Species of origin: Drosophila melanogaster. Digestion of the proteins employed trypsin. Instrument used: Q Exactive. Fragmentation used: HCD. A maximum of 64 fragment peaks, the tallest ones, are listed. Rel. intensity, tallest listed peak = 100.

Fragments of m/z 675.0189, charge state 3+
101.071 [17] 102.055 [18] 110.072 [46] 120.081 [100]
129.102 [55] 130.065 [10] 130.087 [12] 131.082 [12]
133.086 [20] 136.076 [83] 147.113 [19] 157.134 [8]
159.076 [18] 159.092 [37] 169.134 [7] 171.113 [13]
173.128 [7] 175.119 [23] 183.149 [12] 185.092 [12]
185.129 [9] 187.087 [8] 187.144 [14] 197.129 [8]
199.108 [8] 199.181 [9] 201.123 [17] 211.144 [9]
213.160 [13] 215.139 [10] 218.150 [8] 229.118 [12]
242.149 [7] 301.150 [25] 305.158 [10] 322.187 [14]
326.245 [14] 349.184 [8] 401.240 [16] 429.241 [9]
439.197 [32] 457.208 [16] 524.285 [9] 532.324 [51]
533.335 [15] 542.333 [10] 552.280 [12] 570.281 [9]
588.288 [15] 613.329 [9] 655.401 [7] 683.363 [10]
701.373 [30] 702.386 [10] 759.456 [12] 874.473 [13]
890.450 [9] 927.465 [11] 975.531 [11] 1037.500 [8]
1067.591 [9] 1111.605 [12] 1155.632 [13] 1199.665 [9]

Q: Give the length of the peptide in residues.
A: Length: 17 residues.

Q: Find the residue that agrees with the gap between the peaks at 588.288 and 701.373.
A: Gap: 113.085 | Match: leucine or isoleucine (L/I) | Residue mass: 113.084

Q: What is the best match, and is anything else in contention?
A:
#1 EHLHAIPSYTDNLPIFR - 0.99

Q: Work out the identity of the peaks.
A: y1 +R = 175.119, y2 +F = 322.187, y4 +PI = 532.324, y6 +NL = 759.456, y7 +D = 874.473, y8 +T = 975.531, b5 = 588.288, b6 +I = 701.373, y2-NH3 = 305.158, b5-H2O = 570.281, b6-H2O = 683.363, a1 = 102.055, int(AI-CO) = 157.134, int(IP-CO) = 183.149, int(PS) = 185.092, int(AI) = 185.129, int(IP) = 211.144, imm. H = 110.072, imm. F = 120.081, imm. Y = 136.076